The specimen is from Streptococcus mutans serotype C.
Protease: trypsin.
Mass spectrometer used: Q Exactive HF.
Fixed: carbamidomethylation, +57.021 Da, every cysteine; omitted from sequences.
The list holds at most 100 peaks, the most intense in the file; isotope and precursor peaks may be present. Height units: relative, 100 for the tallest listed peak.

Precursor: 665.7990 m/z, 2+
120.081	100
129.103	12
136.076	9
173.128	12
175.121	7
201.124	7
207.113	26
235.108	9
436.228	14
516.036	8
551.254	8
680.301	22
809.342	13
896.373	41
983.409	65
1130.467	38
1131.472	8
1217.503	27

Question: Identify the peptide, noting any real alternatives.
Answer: ISFSSEEDFNR
Confidence: confident, 99%
Next best: none

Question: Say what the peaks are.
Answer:
* 120.08 = F immonium
* 173.13 = a2
* 175.12 = y1
* 201.12 = b2
* 207.11 = internal SF-CO
* 235.11 = internal SF
* 436.23 = y3
* 551.25 = y4
* 680.30 = y5
* 809.34 = y6
* 896.37 = y7
* 983.41 = y8
* 1130.47 = y9
* 1131.47 = y9 iso1
* 1217.50 = y10

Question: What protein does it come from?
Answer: ParB/RepB/Spo0J family partition protein (IGS65_007605, A0AAX1K1B7), residues 241 to 251.

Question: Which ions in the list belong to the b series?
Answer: b2.

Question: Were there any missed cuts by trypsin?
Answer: No missed cleavages.

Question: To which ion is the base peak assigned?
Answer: Ion: F immonium. m/z: 120.081. Corresponds to the immonium ion of phenylalanine.